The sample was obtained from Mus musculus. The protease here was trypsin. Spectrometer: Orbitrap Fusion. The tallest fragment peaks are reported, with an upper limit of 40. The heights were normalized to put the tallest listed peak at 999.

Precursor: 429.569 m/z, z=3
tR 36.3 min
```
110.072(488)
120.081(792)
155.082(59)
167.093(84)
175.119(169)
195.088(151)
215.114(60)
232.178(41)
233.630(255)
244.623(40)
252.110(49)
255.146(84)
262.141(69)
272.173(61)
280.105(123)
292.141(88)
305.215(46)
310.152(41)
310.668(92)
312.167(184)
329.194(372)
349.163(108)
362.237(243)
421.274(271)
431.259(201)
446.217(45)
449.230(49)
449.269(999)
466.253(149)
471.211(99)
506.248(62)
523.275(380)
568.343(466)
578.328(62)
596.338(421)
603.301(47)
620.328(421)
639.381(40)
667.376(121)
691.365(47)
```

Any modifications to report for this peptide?
Yes. The peptide carries the following: a TMTpro tag on the N-terminus.

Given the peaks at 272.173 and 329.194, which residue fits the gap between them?
For a gap of 57.021, the match is glycine (G), with residue mass 57.021.

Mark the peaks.
175.119  y1 +R
272.173  y2 +P
329.194  y3 +G
466.253  y4 +H
233.630  y4++
523.275  y5 +G
262.141  y5++
620.328  y6 +P
310.668  y6++
691.365  y7 +A
362.237  b1 +(tmtpro)-G
449.269  b2 +S
596.338  b3 +F
667.376  b4 +A
255.146  y2-NH3
312.167  y3-NH3
449.230  y4-NH3
506.248  y5-NH3
603.301  y6-NH3
431.259  b2-H2O
578.328  b3-H2O
421.274  a2
568.343  a3
639.381  a4
155.082  int(PG)
167.093  int(GH-CO)
195.088  int(GH)
252.110  int(GHG)
292.141  int(PGH)
349.163  int(PGHG)
446.217  int(PGHGP)
110.072  imm H
120.081  imm F
305.215  whole tag

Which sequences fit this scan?
1) (tmtpro)-GSFAPGHGPR 99%

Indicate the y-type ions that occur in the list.
y1, y2, y3, y4, y5, y6 and y7.